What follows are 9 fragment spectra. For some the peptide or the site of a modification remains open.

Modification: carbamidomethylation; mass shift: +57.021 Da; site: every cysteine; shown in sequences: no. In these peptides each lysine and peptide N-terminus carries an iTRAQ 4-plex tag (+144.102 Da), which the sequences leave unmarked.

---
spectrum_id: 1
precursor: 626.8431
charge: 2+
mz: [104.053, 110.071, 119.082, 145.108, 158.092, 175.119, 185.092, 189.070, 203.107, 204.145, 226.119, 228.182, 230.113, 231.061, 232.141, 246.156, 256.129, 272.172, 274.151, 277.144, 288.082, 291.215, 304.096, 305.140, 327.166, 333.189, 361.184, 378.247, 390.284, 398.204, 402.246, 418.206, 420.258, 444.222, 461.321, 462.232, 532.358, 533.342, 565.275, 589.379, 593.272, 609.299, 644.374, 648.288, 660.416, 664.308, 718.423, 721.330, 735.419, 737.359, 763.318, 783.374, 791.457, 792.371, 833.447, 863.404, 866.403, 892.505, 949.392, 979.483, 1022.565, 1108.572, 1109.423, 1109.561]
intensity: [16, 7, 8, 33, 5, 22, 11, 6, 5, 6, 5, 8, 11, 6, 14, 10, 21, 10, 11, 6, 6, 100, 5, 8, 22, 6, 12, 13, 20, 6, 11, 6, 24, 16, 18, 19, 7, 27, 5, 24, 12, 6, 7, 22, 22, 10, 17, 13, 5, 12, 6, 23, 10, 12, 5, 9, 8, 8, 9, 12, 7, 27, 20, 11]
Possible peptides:
#1 SETWVSQK (low, 45%)
Measured neutral mass: 1251.672 Da
Fragment annotation: cleaved tag at 145.108 | a1 at 204.145 | b1 at 232.141 | y1 at 291.215 | a2 at 333.189 | b2 at 361.184 | y2-NH3 at 402.246 | b3-H2O at 444.222 | b3 at 462.232 | y5 at 791.457 | y6 at 892.505

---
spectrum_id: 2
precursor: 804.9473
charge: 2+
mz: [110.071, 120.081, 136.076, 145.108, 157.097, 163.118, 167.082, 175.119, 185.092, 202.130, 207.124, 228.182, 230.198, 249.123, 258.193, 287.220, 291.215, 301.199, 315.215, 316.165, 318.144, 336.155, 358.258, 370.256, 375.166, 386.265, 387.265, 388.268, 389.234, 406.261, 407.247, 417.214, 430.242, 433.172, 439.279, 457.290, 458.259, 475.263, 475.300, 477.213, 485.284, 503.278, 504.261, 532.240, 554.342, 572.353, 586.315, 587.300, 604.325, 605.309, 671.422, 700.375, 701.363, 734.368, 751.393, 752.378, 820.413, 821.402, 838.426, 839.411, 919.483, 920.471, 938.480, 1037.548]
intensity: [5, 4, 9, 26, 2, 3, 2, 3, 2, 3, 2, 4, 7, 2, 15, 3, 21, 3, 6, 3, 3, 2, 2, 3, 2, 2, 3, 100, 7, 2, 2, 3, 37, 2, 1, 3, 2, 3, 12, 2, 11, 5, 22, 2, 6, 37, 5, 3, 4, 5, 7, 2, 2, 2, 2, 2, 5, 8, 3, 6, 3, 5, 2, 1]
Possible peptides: unassigned
Measured neutral mass: 1607.880 Da

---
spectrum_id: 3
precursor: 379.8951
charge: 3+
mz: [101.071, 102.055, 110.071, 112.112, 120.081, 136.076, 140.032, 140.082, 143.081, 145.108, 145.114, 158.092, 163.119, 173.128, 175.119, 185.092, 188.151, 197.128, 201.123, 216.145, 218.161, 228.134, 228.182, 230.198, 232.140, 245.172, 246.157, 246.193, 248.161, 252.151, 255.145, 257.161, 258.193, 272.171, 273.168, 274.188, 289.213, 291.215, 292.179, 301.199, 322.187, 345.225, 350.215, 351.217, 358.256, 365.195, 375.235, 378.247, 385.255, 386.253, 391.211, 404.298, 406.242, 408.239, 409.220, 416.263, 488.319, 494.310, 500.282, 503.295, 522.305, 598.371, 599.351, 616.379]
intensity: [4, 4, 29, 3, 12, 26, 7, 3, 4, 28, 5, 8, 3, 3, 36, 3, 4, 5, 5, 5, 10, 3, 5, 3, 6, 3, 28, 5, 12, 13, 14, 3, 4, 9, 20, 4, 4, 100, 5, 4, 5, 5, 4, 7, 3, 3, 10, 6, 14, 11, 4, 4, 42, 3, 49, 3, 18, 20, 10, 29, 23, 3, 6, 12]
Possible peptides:
#1 TYLLPDK (high, 85%)
Modified residues: only the fixed ones
Mass error: -4.4 ppm
Explained intensity: 53%
Measured neutral mass: 1136.663 Da
Fragment annotation: imm. Y at 136.076 | cleaved tag at 145.108 | a1 at 218.161 | b1 at 246.157 | y3²⁺ at 252.151 | y1-NH3 at 274.188 | y1 at 291.215 | b2-H2O at 391.211 | y2 at 406.242 | b2 at 409.220 | a3 at 494.310 | y3 at 503.295 | b3 at 522.305 | y4-H2O at 598.371 | y4-NH3 at 599.351 | y4 at 616.379

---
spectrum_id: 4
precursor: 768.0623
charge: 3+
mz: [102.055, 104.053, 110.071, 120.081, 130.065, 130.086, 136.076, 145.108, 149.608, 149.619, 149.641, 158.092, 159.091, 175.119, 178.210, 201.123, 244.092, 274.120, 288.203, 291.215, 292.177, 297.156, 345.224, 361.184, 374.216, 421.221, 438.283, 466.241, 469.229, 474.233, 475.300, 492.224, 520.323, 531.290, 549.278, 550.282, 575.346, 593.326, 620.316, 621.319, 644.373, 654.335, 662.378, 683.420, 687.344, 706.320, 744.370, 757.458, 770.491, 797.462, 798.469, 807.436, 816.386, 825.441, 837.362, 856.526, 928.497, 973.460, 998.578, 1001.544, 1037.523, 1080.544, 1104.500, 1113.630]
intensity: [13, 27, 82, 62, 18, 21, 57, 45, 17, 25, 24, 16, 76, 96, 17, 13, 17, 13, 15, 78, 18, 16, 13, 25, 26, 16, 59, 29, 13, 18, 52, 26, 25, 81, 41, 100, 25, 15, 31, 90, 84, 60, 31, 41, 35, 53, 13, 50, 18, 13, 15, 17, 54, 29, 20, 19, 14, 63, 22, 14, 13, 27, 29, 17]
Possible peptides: no peptide assigned
Measured neutral mass: 2301.165 Da

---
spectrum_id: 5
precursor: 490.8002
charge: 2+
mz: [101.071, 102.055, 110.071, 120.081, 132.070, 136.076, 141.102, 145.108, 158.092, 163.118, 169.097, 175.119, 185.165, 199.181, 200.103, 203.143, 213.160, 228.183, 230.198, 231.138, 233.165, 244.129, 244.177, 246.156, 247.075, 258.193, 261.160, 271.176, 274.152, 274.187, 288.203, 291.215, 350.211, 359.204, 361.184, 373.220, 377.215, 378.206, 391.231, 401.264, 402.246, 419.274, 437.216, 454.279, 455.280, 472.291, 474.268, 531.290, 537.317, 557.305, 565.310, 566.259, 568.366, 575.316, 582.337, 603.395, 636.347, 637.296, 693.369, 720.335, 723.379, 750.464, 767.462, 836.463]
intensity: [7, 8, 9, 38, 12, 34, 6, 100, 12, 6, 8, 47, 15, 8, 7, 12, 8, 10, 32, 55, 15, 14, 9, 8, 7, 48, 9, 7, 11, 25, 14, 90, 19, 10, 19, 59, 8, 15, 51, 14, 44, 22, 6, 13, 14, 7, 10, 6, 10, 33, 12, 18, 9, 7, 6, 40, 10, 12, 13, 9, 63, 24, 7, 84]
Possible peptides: unidentified
Measured neutral mass: 979.586 Da

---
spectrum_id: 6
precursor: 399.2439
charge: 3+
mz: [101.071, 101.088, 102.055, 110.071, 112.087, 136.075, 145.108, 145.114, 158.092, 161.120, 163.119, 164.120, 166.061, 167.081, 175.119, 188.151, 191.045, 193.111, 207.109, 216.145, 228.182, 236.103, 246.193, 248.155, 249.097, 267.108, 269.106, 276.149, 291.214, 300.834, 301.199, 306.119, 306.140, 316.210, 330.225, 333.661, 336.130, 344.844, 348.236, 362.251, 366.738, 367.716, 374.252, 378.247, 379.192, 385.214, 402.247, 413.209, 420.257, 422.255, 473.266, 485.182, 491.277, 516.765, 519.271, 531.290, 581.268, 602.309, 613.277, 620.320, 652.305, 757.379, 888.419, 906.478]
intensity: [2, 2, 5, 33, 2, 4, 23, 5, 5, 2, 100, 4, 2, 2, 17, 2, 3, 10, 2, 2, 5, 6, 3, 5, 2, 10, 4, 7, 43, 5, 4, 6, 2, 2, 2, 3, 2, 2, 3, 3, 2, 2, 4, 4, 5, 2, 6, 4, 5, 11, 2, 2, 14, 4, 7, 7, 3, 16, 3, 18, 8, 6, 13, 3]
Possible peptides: unknown
Measured neutral mass: 1194.710 Da

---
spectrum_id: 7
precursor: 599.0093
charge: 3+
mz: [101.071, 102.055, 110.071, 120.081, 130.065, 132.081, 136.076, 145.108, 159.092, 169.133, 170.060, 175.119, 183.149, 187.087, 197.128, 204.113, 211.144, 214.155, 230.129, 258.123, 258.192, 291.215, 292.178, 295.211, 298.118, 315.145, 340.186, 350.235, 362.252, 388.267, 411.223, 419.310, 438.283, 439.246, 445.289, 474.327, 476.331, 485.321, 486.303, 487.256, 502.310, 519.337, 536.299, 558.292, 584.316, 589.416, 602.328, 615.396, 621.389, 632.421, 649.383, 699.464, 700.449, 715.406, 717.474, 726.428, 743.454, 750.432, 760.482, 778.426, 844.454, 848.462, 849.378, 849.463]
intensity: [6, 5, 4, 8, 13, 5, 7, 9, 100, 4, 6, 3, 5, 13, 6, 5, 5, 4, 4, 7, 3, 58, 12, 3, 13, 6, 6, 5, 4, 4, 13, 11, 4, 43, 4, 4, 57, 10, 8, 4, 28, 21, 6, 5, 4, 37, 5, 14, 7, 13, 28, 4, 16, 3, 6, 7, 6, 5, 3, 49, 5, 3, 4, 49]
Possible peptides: none found
Measured neutral mass: 1794.006 Da

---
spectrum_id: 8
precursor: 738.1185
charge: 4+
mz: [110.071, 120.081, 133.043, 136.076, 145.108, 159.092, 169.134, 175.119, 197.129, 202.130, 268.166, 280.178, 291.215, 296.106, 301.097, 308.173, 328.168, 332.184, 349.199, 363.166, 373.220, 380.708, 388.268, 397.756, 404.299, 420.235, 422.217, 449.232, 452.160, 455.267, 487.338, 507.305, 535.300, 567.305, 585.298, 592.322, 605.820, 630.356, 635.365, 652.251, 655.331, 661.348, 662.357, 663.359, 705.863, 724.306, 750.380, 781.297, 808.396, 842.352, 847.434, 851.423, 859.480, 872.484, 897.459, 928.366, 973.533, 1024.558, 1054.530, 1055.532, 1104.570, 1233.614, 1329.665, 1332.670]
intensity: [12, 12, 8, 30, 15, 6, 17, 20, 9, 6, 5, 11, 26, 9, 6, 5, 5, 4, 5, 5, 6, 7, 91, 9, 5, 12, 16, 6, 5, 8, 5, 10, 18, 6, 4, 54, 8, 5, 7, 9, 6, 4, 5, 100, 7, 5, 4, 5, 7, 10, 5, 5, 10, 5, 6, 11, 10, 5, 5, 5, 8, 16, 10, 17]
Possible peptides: no peptide assigned
Measured neutral mass: 2948.445 Da

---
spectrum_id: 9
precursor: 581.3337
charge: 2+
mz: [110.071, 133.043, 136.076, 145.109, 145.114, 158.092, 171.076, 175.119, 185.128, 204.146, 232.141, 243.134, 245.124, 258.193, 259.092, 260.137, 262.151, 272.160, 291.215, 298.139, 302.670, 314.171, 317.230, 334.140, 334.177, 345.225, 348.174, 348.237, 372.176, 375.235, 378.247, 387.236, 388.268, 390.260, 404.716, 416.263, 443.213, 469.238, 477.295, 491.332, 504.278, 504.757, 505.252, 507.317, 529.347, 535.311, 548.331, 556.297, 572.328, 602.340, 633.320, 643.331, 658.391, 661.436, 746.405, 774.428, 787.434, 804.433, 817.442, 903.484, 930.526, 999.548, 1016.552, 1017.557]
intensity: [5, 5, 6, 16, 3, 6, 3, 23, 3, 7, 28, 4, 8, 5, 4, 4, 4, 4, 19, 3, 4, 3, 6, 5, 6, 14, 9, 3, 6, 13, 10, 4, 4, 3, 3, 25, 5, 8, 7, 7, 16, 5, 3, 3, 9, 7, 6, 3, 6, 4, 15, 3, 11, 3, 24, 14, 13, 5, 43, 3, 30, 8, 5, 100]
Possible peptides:
#1 LEPEAWK as its M+1 isotope (very low, 30%)
#2 LSNLMNLGR (very low, 25%)
Measured neutral mass: 1160.653 Da (M+1 peak)
Fragment annotation (top candidate): cleaved tag at 145.109 | b1 at 258.193 | y1 at 291.215 | b2 at 387.236 | y2 at 477.295 | y3 at 548.331 | y5 at 774.428

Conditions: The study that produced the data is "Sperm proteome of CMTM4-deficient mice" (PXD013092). Source species: Mus musculus. Sample conditions: material: sperm; itraq mix: Cmtm4 knockout and wild type. Protease used: trypsin. MS instrument: Q Exactive.